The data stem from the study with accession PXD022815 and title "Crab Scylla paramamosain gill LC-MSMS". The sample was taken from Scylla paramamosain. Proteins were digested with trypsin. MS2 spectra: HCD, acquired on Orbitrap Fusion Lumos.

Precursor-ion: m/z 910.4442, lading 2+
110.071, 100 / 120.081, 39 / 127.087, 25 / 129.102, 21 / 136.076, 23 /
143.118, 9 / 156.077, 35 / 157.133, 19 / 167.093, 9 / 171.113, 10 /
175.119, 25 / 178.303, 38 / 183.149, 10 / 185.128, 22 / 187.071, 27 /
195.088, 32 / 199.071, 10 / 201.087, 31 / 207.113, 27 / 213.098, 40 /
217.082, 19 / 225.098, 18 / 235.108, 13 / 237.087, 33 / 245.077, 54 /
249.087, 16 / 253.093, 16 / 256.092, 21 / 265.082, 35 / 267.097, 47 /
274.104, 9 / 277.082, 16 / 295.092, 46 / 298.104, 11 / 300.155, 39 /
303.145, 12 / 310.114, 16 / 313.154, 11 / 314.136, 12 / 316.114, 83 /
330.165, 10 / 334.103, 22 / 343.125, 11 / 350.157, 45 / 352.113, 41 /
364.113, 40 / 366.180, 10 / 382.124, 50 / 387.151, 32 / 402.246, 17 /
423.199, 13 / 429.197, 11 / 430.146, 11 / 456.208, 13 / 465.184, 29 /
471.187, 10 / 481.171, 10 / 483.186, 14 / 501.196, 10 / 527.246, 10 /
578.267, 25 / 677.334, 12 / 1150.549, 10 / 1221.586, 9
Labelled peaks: {"y1 +H": 156.08, "y2 +G": 213.10, "y3 +H": 350.16, "y4 +D": 465.18, "y5 +L": 578.27, "y6 +V": 677.33, "y11": 1150.55, "y12 +A": 1221.59, "b2 +LA": 185.13, "b3 +D": 300.16, "b4 +E": 429.20, "y2-H2O": 195.09, "a2": 157.13, "internal GSE-H2O": 256.09, "internal GSE": 274.10, "internal ADE-H2O": 298.10, "internal DHG": 310.11, "internal ADE": 316.11, "internal SEL": 330.17, "internal LDH": 366.18, "internal ADEA": 387.15, "internal LDHG": 423.20, "imm. H": 110.07}
Match: LADEAVASGSELVLDHGH
Est. probability: 99%
Molecular formula: C77H122N22O29
Calculated mass: 1818.8748 Da
Mass error: -0.5 ppm
Intensity explained: 41%
Bonds covered: 11 of 17
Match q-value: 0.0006
Observed mass: 1818.874 Da
Termini: one end was not made by the enzyme